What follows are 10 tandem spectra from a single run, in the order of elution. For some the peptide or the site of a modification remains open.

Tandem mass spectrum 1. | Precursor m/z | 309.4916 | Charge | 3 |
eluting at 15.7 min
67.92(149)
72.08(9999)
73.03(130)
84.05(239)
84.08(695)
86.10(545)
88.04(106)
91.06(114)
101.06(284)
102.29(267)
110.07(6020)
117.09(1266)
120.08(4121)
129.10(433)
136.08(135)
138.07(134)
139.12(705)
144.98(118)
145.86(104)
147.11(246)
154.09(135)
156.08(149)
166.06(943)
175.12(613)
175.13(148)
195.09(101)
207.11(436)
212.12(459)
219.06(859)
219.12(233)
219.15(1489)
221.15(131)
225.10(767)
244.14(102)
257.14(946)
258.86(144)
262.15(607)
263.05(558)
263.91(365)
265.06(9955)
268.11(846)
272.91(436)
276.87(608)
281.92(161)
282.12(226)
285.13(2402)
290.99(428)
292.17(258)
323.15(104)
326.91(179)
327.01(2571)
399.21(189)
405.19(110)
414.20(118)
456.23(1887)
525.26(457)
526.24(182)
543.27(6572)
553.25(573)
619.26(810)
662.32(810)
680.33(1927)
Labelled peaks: 72.08 imm V | 110.07 imm H | 120.08 imm F | 175.12 y1 | 195.09 internal GH | 219.15 a2 | 225.10 internal HS | 244.14 y2-18 | 257.14 internal FH-28 | 262.15 y2 | 282.12 internal HSG | 285.13 internal FH | 399.21 y3 | 405.19 y7-18(2+) | 414.20 y7(2+) | 456.23 y4 | 525.26 y5-18 | 526.24 y5-17 | 543.27 y5 | 662.32 y6-18 | 680.33 y6
Candidate sequences: {"VFHSGHSR": "99%"}
Formula: C40H59N15O11; Matched intensity: 59%; Bond coverage: 7 of 7; Order taken from the database: none

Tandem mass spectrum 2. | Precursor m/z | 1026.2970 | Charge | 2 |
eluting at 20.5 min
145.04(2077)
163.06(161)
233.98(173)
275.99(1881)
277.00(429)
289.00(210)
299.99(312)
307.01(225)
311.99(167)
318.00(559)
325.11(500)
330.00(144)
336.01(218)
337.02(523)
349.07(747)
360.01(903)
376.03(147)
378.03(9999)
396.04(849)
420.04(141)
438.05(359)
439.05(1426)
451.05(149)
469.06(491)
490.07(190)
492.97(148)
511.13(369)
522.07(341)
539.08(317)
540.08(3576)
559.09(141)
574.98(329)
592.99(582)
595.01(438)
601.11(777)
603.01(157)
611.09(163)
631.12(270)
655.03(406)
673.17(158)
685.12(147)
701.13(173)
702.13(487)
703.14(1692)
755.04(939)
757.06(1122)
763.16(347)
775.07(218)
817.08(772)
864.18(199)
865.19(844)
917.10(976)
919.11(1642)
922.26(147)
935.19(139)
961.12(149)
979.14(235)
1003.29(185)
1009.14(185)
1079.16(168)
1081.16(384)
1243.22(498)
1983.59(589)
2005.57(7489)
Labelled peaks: -
Candidate sequences: unknown

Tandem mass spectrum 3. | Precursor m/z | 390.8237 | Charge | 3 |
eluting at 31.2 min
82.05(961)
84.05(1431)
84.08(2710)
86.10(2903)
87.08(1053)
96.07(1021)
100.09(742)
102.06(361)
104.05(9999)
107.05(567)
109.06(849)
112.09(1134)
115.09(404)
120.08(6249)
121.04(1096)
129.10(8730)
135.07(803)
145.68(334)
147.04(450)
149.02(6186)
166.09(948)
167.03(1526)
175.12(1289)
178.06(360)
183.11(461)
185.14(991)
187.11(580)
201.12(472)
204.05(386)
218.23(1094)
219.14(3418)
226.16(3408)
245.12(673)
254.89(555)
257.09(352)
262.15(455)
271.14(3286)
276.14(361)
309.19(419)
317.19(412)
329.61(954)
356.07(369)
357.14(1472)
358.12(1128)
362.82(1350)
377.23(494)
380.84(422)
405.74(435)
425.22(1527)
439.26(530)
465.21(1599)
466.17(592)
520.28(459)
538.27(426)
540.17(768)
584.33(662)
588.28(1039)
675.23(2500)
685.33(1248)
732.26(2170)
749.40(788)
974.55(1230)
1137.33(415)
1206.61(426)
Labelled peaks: -
Candidate sequences: no confident match

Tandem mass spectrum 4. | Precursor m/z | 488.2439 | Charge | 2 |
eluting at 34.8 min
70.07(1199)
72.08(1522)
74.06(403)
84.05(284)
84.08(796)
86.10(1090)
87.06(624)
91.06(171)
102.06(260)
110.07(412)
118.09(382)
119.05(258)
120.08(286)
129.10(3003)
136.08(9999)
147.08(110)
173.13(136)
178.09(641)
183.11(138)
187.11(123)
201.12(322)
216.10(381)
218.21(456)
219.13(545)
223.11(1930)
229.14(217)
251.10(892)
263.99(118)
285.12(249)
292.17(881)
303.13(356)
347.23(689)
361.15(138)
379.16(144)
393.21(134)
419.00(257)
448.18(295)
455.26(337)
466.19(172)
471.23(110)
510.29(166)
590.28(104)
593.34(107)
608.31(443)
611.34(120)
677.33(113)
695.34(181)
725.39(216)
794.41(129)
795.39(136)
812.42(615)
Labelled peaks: 72.08 imm V | 74.06 imm T | 84.08 imm K-17 | 87.06 imm N | 118.09 y1 | 136.08 imm Y | 201.12 y2-18 | 216.10 internal NT | 219.13 y2 | 223.11 a2 | 251.10 b2 | 285.12 internal SNT-18 | 292.17 internal YK | 303.13 internal SNT | 347.23 y3 | 361.15 internal NTY-18 | 379.16 internal NTY | 393.21 internal TYK | 448.18 b4-18 | 466.19 b4 | 510.29 y4 | 593.34 y5-18 | 611.34 y5 | 725.39 y6 | 794.41 y7-18 | 795.39 y7-17 | 812.42 y7
Candidate sequences: {"YSNTYKTV": "99%"}
Formula: C44H66N10O15; Matched intensity: 68%; Bond coverage: 7 of 7; Order taken from the database: none

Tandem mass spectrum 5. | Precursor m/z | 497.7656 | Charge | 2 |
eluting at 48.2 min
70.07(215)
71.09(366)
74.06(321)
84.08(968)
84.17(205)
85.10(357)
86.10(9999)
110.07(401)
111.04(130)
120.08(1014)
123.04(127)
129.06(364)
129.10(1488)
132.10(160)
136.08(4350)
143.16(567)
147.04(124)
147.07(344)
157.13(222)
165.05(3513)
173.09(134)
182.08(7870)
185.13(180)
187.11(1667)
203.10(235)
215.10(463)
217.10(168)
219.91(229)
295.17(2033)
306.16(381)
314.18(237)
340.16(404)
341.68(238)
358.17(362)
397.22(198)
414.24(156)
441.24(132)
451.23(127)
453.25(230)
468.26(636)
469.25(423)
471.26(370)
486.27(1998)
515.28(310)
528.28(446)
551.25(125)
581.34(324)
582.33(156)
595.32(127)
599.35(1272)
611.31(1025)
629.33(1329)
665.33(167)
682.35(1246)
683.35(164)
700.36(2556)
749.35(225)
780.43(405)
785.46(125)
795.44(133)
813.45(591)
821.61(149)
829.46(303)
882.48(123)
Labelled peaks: 74.06 imm T | 84.08 imm K-17 | 86.10 imm L/I | 136.08 imm Y | 157.13 internal AL-28 | 173.09 internal TA | 182.08 y1 | 185.13 internal AL | 187.11 a2 | 215.10 b2 | 295.17 y2 | 306.16 b6-18(2+) | 314.18 internal KGQ | 341.68 b7-18(2+) | 358.17 internal GQTA | 414.24 internal QTAL | 528.28 b5 | 611.31 b6-18 | 629.33 b6 | 682.35 b7-18 | 683.35 b7-17 | 700.36 b7 | 780.43 y7 | 785.46 a8 | 795.44 b8-18 | 813.45 b8
Candidate sequences: {"DVKGQTALY": "85%", "another sequence or form": "15%"}
Formula: C44H71N11O15; Matched intensity: 68%; Bond coverage: 5 of 8; Order taken from the database: D1-V2, K3-Q5

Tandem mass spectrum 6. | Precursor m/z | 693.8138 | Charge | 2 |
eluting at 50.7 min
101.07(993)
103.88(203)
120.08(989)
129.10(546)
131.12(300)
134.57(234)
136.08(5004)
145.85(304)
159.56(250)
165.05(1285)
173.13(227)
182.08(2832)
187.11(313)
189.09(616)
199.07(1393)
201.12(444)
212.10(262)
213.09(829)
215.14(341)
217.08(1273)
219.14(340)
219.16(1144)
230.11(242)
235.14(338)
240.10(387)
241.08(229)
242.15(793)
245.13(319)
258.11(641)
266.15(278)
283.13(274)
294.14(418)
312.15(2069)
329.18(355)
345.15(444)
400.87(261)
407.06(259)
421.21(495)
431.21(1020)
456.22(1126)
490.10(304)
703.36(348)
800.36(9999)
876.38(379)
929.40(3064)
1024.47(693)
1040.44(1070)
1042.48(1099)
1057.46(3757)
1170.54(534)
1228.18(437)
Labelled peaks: 101.07 imm Q | 136.08 imm Y | 173.13 internal SI-28 | 182.08 y1 | 189.09 a2 | 199.07 b2-18 | 201.12 internal SI | 217.08 b2 | 230.11 internal QE-28 | 240.10 internal QE-18 | 242.15 internal IQ | 258.11 internal QE | 312.15 b3-18 | 329.18 internal SIQ | 345.15 y2 | 456.22 internal PRSD | 800.36 y6 | 929.40 y7 | 1024.47 b9-18 | 1040.44 y8-17 | 1042.48 b9 | 1057.46 y8 | 1170.54 y9
Candidate sequences: {"ESIQEPRSDYY": "98%"}
Formula: C60H87N15O23; Matched intensity: 75%; Bond coverage: 6 of 10; Order taken from the database: E1-S2, P6-D9

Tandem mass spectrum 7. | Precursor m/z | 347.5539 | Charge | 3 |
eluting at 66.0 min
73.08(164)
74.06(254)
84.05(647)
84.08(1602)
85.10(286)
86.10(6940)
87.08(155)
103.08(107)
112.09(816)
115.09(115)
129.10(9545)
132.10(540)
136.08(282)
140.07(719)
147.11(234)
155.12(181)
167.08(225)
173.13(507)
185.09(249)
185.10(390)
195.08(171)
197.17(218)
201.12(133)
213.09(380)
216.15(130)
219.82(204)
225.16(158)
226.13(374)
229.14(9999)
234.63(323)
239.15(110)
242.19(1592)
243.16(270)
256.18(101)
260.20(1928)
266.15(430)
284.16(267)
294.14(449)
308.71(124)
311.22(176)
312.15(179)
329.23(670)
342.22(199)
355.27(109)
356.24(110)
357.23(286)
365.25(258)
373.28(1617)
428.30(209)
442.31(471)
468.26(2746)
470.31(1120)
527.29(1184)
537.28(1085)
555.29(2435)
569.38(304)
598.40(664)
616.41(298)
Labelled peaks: 84.08 imm K-17 | 86.10 imm L/I | 112.09 imm R-17 | 132.10 y1 | 234.63 b4(2+) | 242.19 y2-18 | 260.20 y2 | 284.16 a3 | 294.14 b3-18 | 312.15 b3 | 355.27 y3-18 | 357.23 internal RSL | 365.25 y6(2+) | 373.28 y3 | 468.26 b4 | 470.31 internal RSLL | 527.29 a5 | 537.28 b5-18 | 555.29 b5
Candidate sequences: {"PVDRSLLKL": "95%"}
Formula: C47H85N13O13; Matched intensity: 46%; Bond coverage: 6 of 8; Order taken from the database: P1-D3

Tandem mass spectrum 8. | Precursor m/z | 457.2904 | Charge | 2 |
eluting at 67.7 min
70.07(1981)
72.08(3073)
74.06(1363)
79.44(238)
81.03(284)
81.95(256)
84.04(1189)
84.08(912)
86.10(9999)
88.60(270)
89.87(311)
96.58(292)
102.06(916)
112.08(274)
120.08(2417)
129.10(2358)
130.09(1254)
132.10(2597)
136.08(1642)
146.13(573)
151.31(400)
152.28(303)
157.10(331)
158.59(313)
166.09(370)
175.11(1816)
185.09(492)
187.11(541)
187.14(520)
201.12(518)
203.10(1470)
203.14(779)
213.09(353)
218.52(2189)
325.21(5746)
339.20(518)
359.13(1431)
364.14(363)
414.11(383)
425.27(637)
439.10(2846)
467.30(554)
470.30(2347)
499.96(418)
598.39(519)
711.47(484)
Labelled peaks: 70.07 imm P | 74.06 a1 | 84.08 imm K-17 | 86.10 imm L/I | 132.10 y1 | 175.11 a2 | 185.09 b2-18 | 203.10 b2 | 203.14 y2 | 339.20 internal PGLA | 470.30 y5 | 598.39 y6 | 711.47 y7
Candidate sequences: {"TTIKPGLAL": "90%"}
Formula: C42H76N10O12; Matched intensity: 43%; Bond coverage: 5 of 8; Order taken from the database: P5-L7

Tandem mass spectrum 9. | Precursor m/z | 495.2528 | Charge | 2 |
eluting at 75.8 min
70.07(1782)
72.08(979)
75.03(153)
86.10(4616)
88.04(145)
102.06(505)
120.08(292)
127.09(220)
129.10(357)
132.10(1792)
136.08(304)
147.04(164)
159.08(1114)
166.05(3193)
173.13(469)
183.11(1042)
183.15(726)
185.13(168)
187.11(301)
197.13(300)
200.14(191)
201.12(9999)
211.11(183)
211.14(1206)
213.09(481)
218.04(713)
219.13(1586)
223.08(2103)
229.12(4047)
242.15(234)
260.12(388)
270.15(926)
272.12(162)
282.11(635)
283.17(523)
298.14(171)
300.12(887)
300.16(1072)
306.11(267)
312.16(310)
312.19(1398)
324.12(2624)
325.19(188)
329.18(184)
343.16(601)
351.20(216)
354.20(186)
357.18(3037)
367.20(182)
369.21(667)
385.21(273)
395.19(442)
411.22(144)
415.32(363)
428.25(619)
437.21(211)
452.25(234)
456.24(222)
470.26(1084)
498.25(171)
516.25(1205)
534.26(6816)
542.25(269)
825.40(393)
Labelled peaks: 70.07 imm P | 72.08 imm V | 86.10 imm L/I | 88.04 a1 | 102.06 y1-64 | 159.08 y2-64 | 166.05 y1 | 183.15 internal PL-28 | 185.13 internal LA | 197.13 internal VP | 201.12 a2 | 211.11 b2-18 | 211.14 internal PL | 223.08 y2 | 229.12 b2 | 242.15 internal LAG | 260.12 y3-64 | 300.16 b3 | 306.11 y3-18 | 312.19 internal PLT | 324.12 y3 | 325.19 internal AGVP | 329.18 a4 | 357.18 b4 | 369.21 internal PLTG | 428.25 a5 | 437.21 y4 | 456.24 b5 | 470.26 y5-64 | 516.25 y5-18 | 534.26 y5
Candidate sequences: {"DLAGVPLTGM(+15.99)": "99%"}
Formula: C42H72N10O15S; Matched intensity: 77%; Bond coverage: 8 of 9; Order taken from the database: D1-L2

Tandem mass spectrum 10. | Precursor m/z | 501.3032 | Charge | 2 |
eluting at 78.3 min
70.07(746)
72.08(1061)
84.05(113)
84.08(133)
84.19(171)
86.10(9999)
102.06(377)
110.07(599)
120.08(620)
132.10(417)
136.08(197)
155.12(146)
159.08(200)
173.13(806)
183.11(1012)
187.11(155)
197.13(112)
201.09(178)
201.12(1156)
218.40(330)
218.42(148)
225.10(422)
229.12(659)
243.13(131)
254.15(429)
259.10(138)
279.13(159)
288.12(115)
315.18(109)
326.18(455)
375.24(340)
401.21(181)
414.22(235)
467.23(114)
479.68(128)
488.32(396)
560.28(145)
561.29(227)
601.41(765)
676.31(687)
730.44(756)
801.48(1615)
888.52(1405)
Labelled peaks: 84.05 imm E-18 | 86.10 imm L/I | 102.06 imm E | 132.10 y1 | 159.08 internal SA | 173.13 a2 | 183.11 b2-18 | 201.09 internal AE | 201.12 b2 | 243.13 internal EL | 254.15 b3-18 | 288.12 internal SAE | 375.24 y3 | 401.21 b4 | 488.32 y4 | 601.41 y5 | 730.44 y6 | 801.48 y7 | 888.52 y8
Candidate sequences: {"ISAELIRSL": "99%"}
Formula: C44H80N12O14; Matched intensity: 72%; Bond coverage: 7 of 8; Order taken from the database: R7-S8

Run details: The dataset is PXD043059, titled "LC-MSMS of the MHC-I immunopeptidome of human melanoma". The sample derives from Homo sapiens. Recorded for this sample: extract: MHC class I immunoprecipitated peptides. Digestion protocol: none (no protease). Mass spectrometer used: orbitrap.